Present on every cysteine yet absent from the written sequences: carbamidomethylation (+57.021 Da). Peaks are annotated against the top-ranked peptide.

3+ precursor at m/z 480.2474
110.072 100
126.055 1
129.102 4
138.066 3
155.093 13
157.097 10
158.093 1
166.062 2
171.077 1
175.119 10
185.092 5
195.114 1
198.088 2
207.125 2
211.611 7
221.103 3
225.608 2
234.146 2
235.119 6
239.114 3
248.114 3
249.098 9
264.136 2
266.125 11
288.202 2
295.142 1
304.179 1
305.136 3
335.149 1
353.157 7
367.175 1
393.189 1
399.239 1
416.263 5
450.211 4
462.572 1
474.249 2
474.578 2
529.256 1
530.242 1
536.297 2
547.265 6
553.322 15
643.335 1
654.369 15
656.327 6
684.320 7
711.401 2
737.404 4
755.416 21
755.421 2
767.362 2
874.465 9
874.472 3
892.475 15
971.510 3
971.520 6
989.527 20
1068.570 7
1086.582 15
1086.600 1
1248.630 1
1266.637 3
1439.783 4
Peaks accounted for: 175.12 -> y1 | 288.20 -> y2 | 416.26 -> y3 | 553.32 -> y4 | 654.37 -> y5 | 755.42 -> y6 | 892.48 -> y7 | 989.53 -> y8 | 1086.58 -> y9 | 266.13 -> b2 | 353.16 -> b3 | 450.21 -> b4 | 225.61 -> b4++ | 547.27 -> b5 | 684.32 -> b6 | 393.19 -> b7++ | 158.09 -> y1-NH3 | 399.24 -> y3-NH3 | 536.30 -> y4-NH3 | 737.40 -> y6-H2O | 874.47 -> y7-H2O | 971.52 -> y8-H2O | 1068.57 -> y9-H2O | 248.11 -> b2-H2O | 249.10 -> b2-NH3 | 335.15 -> b3-H2O | 529.26 -> b5-H2O | 530.24 -> b5-NH3 | 767.36 -> b7-H2O | 656.33 -> a6 | 474.25 -> parent-H2O+++ | 474.58 -> parent-NH3+++ | 157.10 -> SP-CO internal | 185.09 -> SP internal | 195.11 -> PP internal | 207.13 -> PH-CO internal | 221.10 -> HT-H2O internal | 235.12 -> PH internal | 239.11 -> HT internal | 367.18 -> THQ internal | 110.07 -> immonium H
Proposed peptide: HQSPPHTTHQIR (almost certain)
PTMs: none
Chemical formula: C61H95N23O18
Calculated monoisotopic mass: 1437.7225 Da
Matched intensity: 84%
Cleavages seen: 10 of 11
Neutral mass: 1437.720 Da

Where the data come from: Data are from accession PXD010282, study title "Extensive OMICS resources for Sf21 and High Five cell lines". Organisms in this study: Spodoptera frugiperda and Trichoplusia ni. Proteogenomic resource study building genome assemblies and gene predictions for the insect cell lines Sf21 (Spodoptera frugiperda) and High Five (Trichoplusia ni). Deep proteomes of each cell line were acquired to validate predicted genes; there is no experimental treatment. Recorded for this sample: strain: Sf21; material: cells; extract: tryptic peptides, high pH reversed-phase prefractionated; method: MaxQuant Andromeda peak list, HCD FTMS. Digestion enzyme: trypsin. The peak lists were processed by MaxQuant, which moves fragments of known charge to their 1+ m/z.